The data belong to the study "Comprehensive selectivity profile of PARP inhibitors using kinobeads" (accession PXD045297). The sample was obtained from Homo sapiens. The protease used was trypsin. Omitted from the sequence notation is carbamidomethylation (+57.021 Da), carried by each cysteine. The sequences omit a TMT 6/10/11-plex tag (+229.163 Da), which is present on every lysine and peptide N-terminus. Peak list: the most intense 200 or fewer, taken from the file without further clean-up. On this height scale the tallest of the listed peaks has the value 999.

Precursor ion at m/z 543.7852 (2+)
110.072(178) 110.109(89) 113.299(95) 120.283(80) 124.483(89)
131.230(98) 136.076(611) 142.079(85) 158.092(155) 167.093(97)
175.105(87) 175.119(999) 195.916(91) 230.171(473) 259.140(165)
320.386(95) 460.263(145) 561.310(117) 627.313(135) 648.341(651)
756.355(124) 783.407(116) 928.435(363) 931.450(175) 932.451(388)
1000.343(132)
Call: TETSYTR 99%
Modifications: only the fixed ones; Calculated mass: 1085.5556 Da; Precursor error: +0.2 ppm; Matched intensity: 61%; Cleavages seen: 5 of 6; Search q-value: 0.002; From protein: Serine/threonine-protein kinase N2 (PKN2, Q16513); Termini: one end was not made by the enzyme; Stretches of unproven order: Y5-T6
Annotation: 175.119 is y1, 648.341 is b4, 136.076 is imm(Y), 230.171 is intact tag, 259.140 is y2-NH3, 158.092 is y1-NH3, 460.263 is b2, 627.313 is y5, 756.355 is y6, 561.310 is b3